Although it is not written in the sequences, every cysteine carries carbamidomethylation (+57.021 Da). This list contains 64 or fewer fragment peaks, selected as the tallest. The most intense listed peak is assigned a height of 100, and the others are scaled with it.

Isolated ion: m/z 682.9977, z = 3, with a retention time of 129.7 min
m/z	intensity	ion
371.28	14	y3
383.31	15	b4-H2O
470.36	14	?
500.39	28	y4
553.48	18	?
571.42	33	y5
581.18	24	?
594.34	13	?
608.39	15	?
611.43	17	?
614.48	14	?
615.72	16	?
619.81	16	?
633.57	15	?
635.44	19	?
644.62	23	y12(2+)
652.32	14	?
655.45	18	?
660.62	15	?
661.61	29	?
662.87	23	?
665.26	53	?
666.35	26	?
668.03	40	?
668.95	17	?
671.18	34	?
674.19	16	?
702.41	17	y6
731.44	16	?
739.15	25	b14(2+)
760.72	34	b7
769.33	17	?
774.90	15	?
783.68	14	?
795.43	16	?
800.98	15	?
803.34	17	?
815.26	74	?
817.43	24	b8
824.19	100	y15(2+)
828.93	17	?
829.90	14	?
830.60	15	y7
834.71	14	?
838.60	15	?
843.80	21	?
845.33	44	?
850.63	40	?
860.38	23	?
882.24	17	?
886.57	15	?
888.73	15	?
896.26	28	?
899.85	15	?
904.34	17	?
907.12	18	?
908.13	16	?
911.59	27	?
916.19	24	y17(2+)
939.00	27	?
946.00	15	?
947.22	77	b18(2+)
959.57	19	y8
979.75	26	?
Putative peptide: TDLAPYVGASLEQMAEDTK[Label:13C(6)15N(2)]
Confidence in the match: 0.99
Could also be: none found
Modified residues: a heavy SILAC label on K19 | Chemical formula: C81[13C]6H139N19[15N]2O33S | Calculated monoisotopic mass: 2045.9707 Da | Precursor mass error: +0.3 ppm | Bonds covered: 11 of 18 | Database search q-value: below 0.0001 | Protein: Urease accessory protein UreG (ureG, A6QJD3) | Taxon: Staphylococcus aureus | Neutral mass: 2045.971 Da | Stretches of unproven order: T1-D2, L3-A4, P5-V7, A9-L11, D17-T18

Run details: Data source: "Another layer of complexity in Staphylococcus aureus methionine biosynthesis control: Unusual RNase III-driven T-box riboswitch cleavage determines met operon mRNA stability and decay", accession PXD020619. Origin (species): Staphylococcus aureus subsp. aureus str. Newman. Enzymatic digestion was performed using trypsin. Peptide fragmentation: CID. MS2 resolution: low (0.5 m/z tolerance).